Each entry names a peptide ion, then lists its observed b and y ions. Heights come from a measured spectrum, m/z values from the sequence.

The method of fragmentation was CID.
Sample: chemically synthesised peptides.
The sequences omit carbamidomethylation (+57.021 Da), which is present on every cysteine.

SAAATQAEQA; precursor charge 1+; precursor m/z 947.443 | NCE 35
301.151, 2 <b4>
530.257, 10 <b6>
546.252, 8 <y5>
601.294, 21 <b7>
647.299, 15 <y6>
718.337, 12 <y7>
730.337, 48 <b8>
789.374, 24 <y8>
858.395, 100 <b9>
860.411, 1 <y9>

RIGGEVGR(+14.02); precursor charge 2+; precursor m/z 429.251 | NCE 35
189.135, 35 <y1>
246.156, 4 <y2>
257.143, 1 <b5^2>
270.192, 4 <b2>
306.677, 1 <b6^2>
327.214, 7 <b3>
335.188, 1 <b7^2>
345.224, 99 <y3>
351.201, 47 <y7^2>
384.235, 8 <b4>
474.267, 5 <y4>
513.278, 100 <b5>
531.289, 7 <y5>
588.310, 65 <y6>
612.346, 30 <b6>
669.368, 67 <b7>
701.394, 66 <y7>

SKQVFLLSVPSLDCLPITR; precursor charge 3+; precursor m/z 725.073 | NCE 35
276.167, 4 <y2>
380.213, 2 <y6^2>
389.251, 4 <y3>
437.726, 4 <y7^2>
443.261, 8 <b4>
452.269, 2 <b8^2>
486.303, 52 <y4>
494.268, 4 <y8^2>
501.803, 12 <b9^2>
550.329, 2 <b10^2>
586.311, 100 <y10^2>
590.330, 12 <b5>
593.845, 4 <b11^2>
599.388, 12 <y5>
635.845, 25 <y11^2>
650.387, 12 <b12^2>
679.361, 19 <y12^2>
703.414, 19 <b6>
707.901, 29 <b13^2>
759.418, 17 <y6>
787.916, 6 <b14^2>
792.445, 6 <y14^2>
816.498, 25 <b7>
844.458, 12 <b15^2>
865.979, 4 <y15^2>
874.445, 29 <y7>
903.530, 10 <b8>
979.543, 2 <y17^2>
987.529, 6 <y8>
1002.598, 52 <b9>
1074.561, 6 <y9>
1171.614, 48 <y10>
1270.682, 17 <y11>

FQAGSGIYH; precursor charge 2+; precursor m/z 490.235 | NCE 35
156.077, 2 <y1>
276.134, 52 <b2>
319.140, 4 <y2>
347.171, 13 <b3>
352.672, 3 <y7^2>
404.193, 1 <b4>
416.701, 4 <y8^2>
432.224, 2 <y3>
576.278, 3 <y5>
633.299, 24 <y6>
661.330, 1 <b7>
704.336, 100 <y7>
824.394, 1 <b8>

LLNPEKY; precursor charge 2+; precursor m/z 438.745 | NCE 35
182.081, 10 <y1>
227.175, 36 <b2>
268.639, 1 <y4^2>
310.176, 3 <y2>
325.661, 10 <y5^2>
341.218, 27 <b3>
348.208, 3 <b6^2>
382.203, 6 <y6^2>
536.271, 53 <y4>
567.314, 3 <b5>
650.314, 100 <y5>
695.409, 11 <b6>
763.398, 5 <y6>

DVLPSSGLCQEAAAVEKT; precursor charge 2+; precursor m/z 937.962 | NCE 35
377.203, 2 <y3>
476.271, 3 <y4>
547.309, 3 <y5>
618.346, 2 <y6>
689.383, 2 <y7>
769.409, 1 <b8>
774.372, 100 <y15^2>
818.425, 1 <y8>
830.914, 20 <y16^2>
1106.515, 3 <y10>
1257.578, 1 <b12>
1276.620, 3 <y12>
1328.615, 3 <b13>
1363.652, 1 <y13>
1399.652, 4 <b14>
1498.721, 5 <b15>
1547.737, 5 <y15>
1627.763, 2 <b16>

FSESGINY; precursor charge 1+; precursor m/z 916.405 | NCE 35
296.124, 9 <y2>
364.150, 5 <b3>
409.208, 5 <y3>
451.182, 9 <b4>
466.230, 10 <y4>
508.204, 14 <b5>
553.262, 36 <y5>
621.288, 100 <b6>
682.304, 29 <y6>
735.331, 86 <b7>
769.336, 4 <y7>

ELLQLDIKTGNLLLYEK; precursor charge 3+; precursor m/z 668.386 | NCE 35
243.134, 7 <b2>
276.155, 4 <y2>
356.218, 4 <b3>
439.219, 22 <y3>
484.277, 4 <b4>
525.795, 3 <y9^2>
527.811, 4 <b9^2>
552.303, 29 <y4>
556.322, 1 <b10^2>
589.843, 35 <y10^2>
597.361, 6 <b5>
613.343, 1 <b11^2>
646.385, 35 <y11^2>
703.898, 81 <y12^2>
712.388, 4 <b6>
726.427, 4 <b13^2>
760.440, 100 <y13^2>
778.471, 10 <y6>
782.969, 6 <b14^2>
824.469, 91 <y14^2>
825.472, 22 <b7>
864.501, 4 <b15^2>
881.011, 74 <y15^2>
892.514, 10 <y7>
937.554, 1 <y16^2>
949.535, 9 <y8>
953.567, 3 <b8>
1050.583, 9 <y9>

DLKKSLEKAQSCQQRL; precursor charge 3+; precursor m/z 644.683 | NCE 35
229.118, 2 <b2>
243.158, 2 <b4^2>
288.203, 2 <y2>
343.216, 1 <b6^2>
357.213, 2 <b3>
396.195, 1 <y6^2>
416.262, 4 <y3>
471.785, 3 <b8^2>
485.308, 6 <b4>
495.743, 2 <y8^2>
507.303, 6 <b9^2>
544.320, 13 <y4>
559.790, 7 <y9^2>
571.332, 15 <b10^2>
572.340, 5 <b5>
614.848, 8 <b11^2>
624.312, 12 <y10^2>
680.854, 6 <y11^2>
685.424, 3 <b6>
694.864, 3 <b12^2>
704.351, 7 <y5>
724.370, 79 <y12^2>
758.893, 2 <b13^2>
788.417, 100 <y13^2>
791.383, 23 <y6>
814.467, 6 <b7>
822.922, 3 <b14^2>
852.465, 16 <y14^2>
900.973, 2 <b15^2>
919.441, 10 <y7>
942.562, 5 <b8>
990.479, 11 <y8>
1013.599, 1 <b9>
1118.573, 2 <y9>

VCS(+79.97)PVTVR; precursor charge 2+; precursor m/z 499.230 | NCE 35
175.119, 4 <y1>
237.655, 2 <y4^2>
260.106, 15 <b2>
274.187, 4 <y2>
286.182, 2 <y5^2>
375.235, 10 <y3>
427.105, 8 <b3>
449.696, 100 <y7^2>
474.303, 3 <y4>
571.356, 23 <y5>
623.226, 2 <b5>
738.355, 19 <y6>
823.342, 1 <b7>
898.385, 2 <y7>

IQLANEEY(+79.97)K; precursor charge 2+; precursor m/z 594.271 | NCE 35
242.150, 31 <b2>
355.234, 13 <b3>
381.639, 1 <y5^2>
390.142, 10 <y2>
417.157, 3 <y6^2>
426.271, 10 <b4>
473.700, 6 <y7^2>
519.185, 11 <y3>
537.729, 17 <y8^2>
540.314, 30 <b5>
648.228, 4 <y4>
669.357, 2 <b6>
762.271, 24 <y5>
798.399, 5 <b7>
833.308, 45 <y6>
946.392, 100 <y7>
1041.429, 3 <b8>
1074.450, 4 <y8>